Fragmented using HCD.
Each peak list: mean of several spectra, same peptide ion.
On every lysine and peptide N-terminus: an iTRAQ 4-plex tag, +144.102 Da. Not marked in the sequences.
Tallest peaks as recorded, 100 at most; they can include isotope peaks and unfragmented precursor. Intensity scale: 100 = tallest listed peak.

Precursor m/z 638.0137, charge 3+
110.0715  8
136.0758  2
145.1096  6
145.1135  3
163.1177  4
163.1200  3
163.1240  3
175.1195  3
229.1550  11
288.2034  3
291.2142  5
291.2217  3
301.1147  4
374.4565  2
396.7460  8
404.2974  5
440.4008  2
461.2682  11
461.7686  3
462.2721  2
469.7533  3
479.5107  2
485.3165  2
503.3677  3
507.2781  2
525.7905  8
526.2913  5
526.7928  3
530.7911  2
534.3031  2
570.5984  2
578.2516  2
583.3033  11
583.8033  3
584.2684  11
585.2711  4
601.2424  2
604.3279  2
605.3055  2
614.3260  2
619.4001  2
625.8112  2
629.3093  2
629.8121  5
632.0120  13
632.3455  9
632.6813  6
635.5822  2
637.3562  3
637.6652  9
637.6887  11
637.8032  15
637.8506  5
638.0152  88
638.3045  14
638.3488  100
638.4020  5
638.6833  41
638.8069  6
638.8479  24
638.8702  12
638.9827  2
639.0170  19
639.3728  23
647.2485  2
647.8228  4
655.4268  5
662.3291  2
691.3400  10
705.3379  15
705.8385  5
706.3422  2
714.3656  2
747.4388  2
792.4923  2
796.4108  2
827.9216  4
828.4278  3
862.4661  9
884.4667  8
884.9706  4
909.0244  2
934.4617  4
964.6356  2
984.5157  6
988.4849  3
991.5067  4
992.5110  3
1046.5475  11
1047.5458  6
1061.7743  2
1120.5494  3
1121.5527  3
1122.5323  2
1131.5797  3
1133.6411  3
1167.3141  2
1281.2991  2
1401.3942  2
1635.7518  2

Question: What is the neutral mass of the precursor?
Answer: M = (m/z − 1.00728) × 3 = 1911.019 Da.

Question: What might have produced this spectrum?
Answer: LLNIGHEEDEDVLK, 99%

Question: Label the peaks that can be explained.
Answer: 110.0715: H immonium, 145.1096: tag ion, 291.2142: y(1), 396.7460: b(6)^2, 404.2974: y(2), 461.2682: b(7)^2, 461.7686: b(7)^2 iso1, 462.2721: b(7)^2 iso2, 485.3165: b(3), 503.3677: y(3), 525.7905: b(8)^2, 526.2913: b(8)^2 iso1, 526.7928: b(8)^2 iso2, 583.3033: b(9)^2, 583.8033: b(9)^2 iso1, 629.3093: y(9)^2, 632.0120: precursor-H2O^3, 632.3455: precursor-H2O^3 iso1, 632.6813: precursor-H2O^3 iso2, 638.0152: precursor^3, 638.3488: precursor^3 iso1, 638.6833: precursor^3 iso2, 647.8228: b(10)^2, 655.4268: b(5), 705.3379: b(11)^2, 705.8385: b(11)^2 iso1, 706.3422: b(11)^2 iso2, 714.3656: y(11)^2, 747.4388: y(5), 792.4923: b(6), 827.9216: y(13)^2, 828.4278: y(13)^2 iso1, 862.4661: y(6), 991.5067: y(7), 992.5110: y(7) iso1, 1120.5494: y(8), 1121.5527: y(8) iso1

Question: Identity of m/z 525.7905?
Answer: Ion b(8)^2 is the peak at m/z 525.7905: the first 8 residues (LLNIGHEE), charge 2+.

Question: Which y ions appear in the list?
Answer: y1, y2, y3, y5, y6, y7, y8, y9, y11 and y13.

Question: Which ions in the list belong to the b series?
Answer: b3, b5, b6, b7, b8, b9, b10 and b11.